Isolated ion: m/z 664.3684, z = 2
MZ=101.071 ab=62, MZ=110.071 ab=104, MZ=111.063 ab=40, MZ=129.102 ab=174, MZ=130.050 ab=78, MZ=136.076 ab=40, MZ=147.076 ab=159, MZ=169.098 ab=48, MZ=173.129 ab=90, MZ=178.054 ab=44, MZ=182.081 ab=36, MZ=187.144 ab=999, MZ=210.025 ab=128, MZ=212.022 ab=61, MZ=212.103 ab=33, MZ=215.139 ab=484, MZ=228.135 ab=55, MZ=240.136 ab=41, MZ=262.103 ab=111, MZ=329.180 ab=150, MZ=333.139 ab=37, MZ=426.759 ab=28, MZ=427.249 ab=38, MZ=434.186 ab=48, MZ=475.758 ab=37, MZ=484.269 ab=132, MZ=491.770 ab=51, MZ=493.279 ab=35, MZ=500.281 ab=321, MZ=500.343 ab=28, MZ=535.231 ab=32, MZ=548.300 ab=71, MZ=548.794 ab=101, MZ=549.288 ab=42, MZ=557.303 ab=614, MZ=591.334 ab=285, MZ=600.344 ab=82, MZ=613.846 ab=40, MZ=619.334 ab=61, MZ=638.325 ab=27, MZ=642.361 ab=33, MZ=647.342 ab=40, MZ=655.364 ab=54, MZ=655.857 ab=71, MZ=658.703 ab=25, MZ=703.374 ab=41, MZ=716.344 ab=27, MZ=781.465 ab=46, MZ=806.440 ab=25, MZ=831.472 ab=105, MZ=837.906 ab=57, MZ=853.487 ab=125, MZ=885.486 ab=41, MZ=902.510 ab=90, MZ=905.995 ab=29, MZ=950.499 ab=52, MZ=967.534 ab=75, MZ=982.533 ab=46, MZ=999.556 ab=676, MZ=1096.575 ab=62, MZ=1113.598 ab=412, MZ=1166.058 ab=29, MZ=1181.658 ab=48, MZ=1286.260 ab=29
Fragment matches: 101.071 (immonium Q) | 130.050 (y1-NH3) | 147.076 (y1) | 169.098 (PA internal) | 187.144 (a2) | 212.103 (NP internal) | 215.139 (b2) | 228.135 (IN internal) | 262.103 (y2) | 329.180 (b3) | 333.139 (y3) | 434.186 (y4) | 491.770 (y9-NH3++) | 500.281 (y9++) | 548.300 (y10-H2O++) | 548.794 (y10-NH3++) | 557.303 (y10++) | 591.334 (b11++) | 613.846 (y11++) | 655.364 (precursor-H2O++) | 655.857 (precursor-NH3++) | 703.374 (y6) | 781.465 (b7) | 831.472 (y7) | 885.486 (y8-NH3) | 902.510 (y8) | 982.533 (y9-NH3) | 999.556 (y9) | 1096.575 (y10-NH3) | 1113.598 (y10) | 1181.658 (b11)
ID: TINPAKRITADQ
Confidence in the match: firm
Alternative assignments: none
Theoretical neutral mass: 1326.7256 Da | Intensity explained: 75% | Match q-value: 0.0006 | Source protein: Calcium/calmodulin-dependent protein kinase type II subunit gamma (CAMK2G, Q13555) | Protein's organism: Homo sapiens | Observed mass: 1326.722 Da

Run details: Species: Homo sapiens. The digestion used chymotrypsin. Spectra were recorded on Q Exactive Plus using HCD fragmentation.